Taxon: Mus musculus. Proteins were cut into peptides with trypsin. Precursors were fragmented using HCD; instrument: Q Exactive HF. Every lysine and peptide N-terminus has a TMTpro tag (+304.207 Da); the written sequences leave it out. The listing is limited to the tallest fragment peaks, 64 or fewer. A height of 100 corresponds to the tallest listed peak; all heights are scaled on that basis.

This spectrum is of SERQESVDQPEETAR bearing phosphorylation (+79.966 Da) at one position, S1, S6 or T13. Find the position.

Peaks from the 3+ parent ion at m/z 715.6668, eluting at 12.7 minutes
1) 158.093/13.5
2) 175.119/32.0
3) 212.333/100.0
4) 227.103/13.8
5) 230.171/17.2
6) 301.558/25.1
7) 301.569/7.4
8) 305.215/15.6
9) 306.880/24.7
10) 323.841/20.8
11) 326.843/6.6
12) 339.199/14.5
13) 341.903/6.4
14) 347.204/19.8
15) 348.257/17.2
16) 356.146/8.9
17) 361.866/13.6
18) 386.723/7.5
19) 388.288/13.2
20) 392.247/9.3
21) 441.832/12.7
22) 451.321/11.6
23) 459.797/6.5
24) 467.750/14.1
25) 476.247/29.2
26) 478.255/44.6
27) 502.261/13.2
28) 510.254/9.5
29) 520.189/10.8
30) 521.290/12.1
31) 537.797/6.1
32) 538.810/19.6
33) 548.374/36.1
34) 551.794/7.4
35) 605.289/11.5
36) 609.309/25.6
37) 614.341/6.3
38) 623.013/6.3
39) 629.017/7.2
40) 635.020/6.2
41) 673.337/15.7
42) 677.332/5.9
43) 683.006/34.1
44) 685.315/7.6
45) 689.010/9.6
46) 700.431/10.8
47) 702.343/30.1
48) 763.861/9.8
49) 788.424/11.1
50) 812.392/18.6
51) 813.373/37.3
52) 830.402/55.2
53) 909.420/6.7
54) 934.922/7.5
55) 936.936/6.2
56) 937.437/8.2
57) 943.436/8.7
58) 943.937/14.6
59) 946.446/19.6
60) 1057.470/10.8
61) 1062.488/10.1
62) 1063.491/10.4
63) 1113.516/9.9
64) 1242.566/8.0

Modification at S6 explains b3^2+ at 339.199, b5^2+ at 467.750 and b2 at 521.290; modification at S1 does not. On the basis of y4 at 476.247, y6 at 702.343 and y7 at 830.402, the site that fits is S6, not T13. Modification site S6, peptide SERQES[Phospho]VDQPEETAR.

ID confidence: 0.99
Fragment matches:
830.402 y7
813.373 y7-NH3
683.006 parent-H3PO4^3+
175.119 y1
702.343 y6
476.247 y4
609.309 b8-H3PO4^2+
347.204 y3
812.392 y7-H2O
673.337 b9-H3PO4^2+
305.215 cleaved tag
339.199 b3^2+
467.750 b5^2+
227.103 internal PE
158.093 y1-NH3
502.261 b6-H3PO4^2+
521.290 b2
605.289 y5
788.424 b4-NH3
1113.516 y10-H3PO4
763.861 y13-H3PO4^2+
392.247 b1
356.146 internal PEE
1242.566 y11-H3PO4
685.315 y6-NH3
551.794 b7-H3PO4^2+